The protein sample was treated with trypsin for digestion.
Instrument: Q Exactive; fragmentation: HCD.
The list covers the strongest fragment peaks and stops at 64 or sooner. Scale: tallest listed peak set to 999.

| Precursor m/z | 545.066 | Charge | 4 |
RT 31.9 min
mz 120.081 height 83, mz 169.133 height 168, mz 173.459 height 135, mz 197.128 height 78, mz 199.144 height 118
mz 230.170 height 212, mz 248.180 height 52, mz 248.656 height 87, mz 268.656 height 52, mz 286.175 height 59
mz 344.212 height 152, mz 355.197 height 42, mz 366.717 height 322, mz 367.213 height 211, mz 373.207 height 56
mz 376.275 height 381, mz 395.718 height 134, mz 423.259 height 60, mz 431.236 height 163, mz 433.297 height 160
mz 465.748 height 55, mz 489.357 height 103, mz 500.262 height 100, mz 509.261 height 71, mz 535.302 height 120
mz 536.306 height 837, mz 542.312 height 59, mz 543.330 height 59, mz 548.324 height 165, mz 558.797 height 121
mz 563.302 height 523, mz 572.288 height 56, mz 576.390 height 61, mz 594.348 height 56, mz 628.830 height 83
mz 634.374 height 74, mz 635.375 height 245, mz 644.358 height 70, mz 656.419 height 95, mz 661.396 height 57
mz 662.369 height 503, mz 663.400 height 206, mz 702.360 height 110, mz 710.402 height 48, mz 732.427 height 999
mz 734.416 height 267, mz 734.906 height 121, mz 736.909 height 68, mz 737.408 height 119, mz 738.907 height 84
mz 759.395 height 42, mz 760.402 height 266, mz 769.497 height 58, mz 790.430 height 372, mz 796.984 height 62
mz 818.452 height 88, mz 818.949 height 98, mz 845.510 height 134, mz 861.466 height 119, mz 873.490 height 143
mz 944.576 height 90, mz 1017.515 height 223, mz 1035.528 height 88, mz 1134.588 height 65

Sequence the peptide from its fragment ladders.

The neutral mass is 2176.235 Da for the 4+ precursor at m/z 545.066.

y-ion series, C-terminus onward, starting at 19.018 (water plus a proton):
y1 376.275: +357.257 = K(+229.16)
y2 536.306: +160.031 = C(+57.02)
y3 635.375: +99.069 = V
y4 732.427: +97.052 = P
y5 845.510: +113.083 = L/I
y6 944.576: +99.066 = V
Step from the final y ion to the whole peptide (MH+): 1232.67 = a gap of unknown composition

b series (read from the N-terminus; start 1.007, a proton):
b? 563.302: +562.295 = a gap that fits F + W, or M(+15.99) + W, after taking off the terminal +229.16 (order open)
b? 662.369: +99.067 = V
b? 790.430: +128.061 = a gap that fits Q, or A + G (order open)
b? 861.466: +71.036 = A
b? 1035.528: +174.062 = perhaps S + S
b? 1134.588: +99.060 = V

Given the precursor mass, the b ion at 1134.588 and the y ion at 944.576 break bonds that are 99.09 apart: V

What the steps support is {562.295}V{128.061}A{174.062}VVVLPVC(cam)K(tmt); they leave the rest open. Any L could be I.

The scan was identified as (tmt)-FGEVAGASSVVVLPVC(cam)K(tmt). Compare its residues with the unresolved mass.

(tmt)-FGE accounts for the 562.295 gap (calc. 562.295).
AG accounts for the 128.061 gap (calc. 128.059).
SS accounts for the 174.062 gap (calc. 174.064).
Calculated mass 2176.233 Da; observed 2176.235 Da.

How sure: confident
Peak annotations: Imm-F at 120.081; internal PV-CO at 169.133; internal PV at 197.128; internal VV at 199.144; intact tag at 230.170; y(2)^2 at 268.656; internal SVV at 286.175; y(4)^2 at 366.717; internal SSVV at 373.207; y(1) at 376.275; y(5)^2 at 423.259; a(3) at 535.302; y(2) at 536.306; b(3) at 563.302; a(4) at 634.374; y(3) at 635.375; b(4)-H2O at 644.358; b(4) at 662.369; y(4) at 732.427; b(6) at 790.430; y(5) at 845.510; b(7) at 861.466; y(6) at 944.576; b(9)-H2O at 1017.515; b(9) at 1035.528; b(10) at 1134.588